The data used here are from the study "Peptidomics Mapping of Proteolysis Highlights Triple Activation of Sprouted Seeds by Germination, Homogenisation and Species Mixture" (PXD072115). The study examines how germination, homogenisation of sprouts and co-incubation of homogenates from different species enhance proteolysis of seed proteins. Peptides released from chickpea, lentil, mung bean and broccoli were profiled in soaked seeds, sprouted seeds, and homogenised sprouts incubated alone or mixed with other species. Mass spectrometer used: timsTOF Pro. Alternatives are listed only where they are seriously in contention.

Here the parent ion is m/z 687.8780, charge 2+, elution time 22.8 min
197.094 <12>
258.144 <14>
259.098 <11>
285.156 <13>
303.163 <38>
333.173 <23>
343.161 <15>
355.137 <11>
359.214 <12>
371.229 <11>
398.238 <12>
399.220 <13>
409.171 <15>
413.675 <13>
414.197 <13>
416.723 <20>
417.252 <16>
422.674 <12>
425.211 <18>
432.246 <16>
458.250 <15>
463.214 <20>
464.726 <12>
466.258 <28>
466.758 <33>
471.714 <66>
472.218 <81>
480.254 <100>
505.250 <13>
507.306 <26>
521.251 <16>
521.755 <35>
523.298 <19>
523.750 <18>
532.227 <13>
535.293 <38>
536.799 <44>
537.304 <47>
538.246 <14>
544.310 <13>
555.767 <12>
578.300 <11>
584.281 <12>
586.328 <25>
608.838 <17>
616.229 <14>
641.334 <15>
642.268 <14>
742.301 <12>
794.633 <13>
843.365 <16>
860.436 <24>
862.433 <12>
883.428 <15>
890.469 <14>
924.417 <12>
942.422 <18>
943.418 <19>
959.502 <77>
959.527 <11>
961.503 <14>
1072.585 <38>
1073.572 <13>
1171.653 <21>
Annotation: b3 (285.16) | y3 (303.16) | b4 (398.24) | y4-NH3 (399.22) | internal PNGGV (425.21) | b10++ (480.25) | b5 (535.29) | b11++ (536.80) | b11++ 13C (537.30) | b12++ (586.33) | b9 (860.44) | b10 (959.50) | b11 (1072.59) | y11-NH3 (1073.57) | b12 (1171.65)
Top candidate: GQVLHPNGGVIVNA (99%)
Modifications: none | Molecular formula: C60H99N19O18 | Explained intensity: 37% | Bonds covered: 7 of 13 | Source protein: NADPH-dependent aldehyde reductase 1, chloroplastic-like (LOC101505375, A0A1S2YP40) | Position in protein: 280-293 | Species: Cicer arietinum | Precursor neutral mass: 1373.741 Da | Termini: one end was not made by the enzyme